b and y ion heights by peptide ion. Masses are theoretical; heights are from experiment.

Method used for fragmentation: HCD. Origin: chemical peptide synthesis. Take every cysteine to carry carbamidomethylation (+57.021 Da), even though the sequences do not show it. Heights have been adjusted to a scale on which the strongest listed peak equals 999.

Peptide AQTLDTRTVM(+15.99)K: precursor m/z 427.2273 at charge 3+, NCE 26
147.11 [50] <y1+> | 200.10 [204] <b2+> | 294.15 [28] <y2+> | 301.15 [19] <b3+> | 376.21 [405] <y6++> | 393.22 [14] <y3+> | 433.72 [99] <y7++> | 490.27 [133] <y8++> |
540.79 [999] <y9++> | 604.82 [39] <y10++> | 866.44 [64] <y7+>

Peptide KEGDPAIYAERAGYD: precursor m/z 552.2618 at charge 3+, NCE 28
134.04 [275] <y1+> | 264.13 [37] <b5++> | 297.11 [63] <y2+> | 299.65 [44] <b6++> | 354.13 [17] <y3+> | 356.19 [57] <b7++> | 391.18 [40] <y7++> | 425.17 [35] <y4+> |
430.19 [182] <b4+> | 437.72 [53] <b8++> | 472.71 [215] <y8++> | 527.25 [70] <b5+> | 529.25 [25] <y9++> | 581.27 [86] <y5+> | 598.28 [999] <b6+> | 615.81 [80] <b11++> |
651.33 [67] <b12++> | 679.84 [212] <b13++> | 710.31 [392] <y6+> | 711.37 [719] <b7+> | 761.37 [162] <b14++> | 781.35 [714] <y7+> | 874.43 [78] <b8+> | 944.41 [701] <y8+> |
1057.49 [52] <y9+>

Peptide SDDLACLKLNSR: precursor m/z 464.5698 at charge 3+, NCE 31
175.12 [68] <y1+> | 203.07 [434] <b2+> | 262.15 [46] <y2+> | 309.19 [43] <y5++> | 318.09 [316] <b3+> | 365.73 [53] <y6++> | 376.19 [157] <y3+> | 431.18 [13] <b4+> |
445.75 [478] <y7++> | 481.27 [999] <y8++> | 489.28 [409] <y4+> | 502.21 [7] <b5+> | 537.81 [467] <y9++> | 565.78 [9] <b10++> | 595.32 [903] <y10++> | 617.37 [434] <y5+> |
652.84 [264] <y11++> | 730.46 [304] <y6+> | 890.49 [234] <y7+> | 961.52 [152] <y8+> | 1016.51 [3] <b9+> | 1074.61 [5] <y9+>

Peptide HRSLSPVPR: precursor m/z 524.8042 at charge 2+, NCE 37
175.12 [513] <y1+> | 272.17 [374] <y2+> | 294.17 [200] <b2+> | 339.69 [133] <b6++> | 389.22 [139] <b7++> | 456.27 [190] <y8++> | 468.29 [251] <y4+> | 555.32 [164] <y5+> |
581.32 [159] <b5+> | 668.41 [149] <y6+> | 755.44 [999] <y7+> | 777.44 [541] <b7+>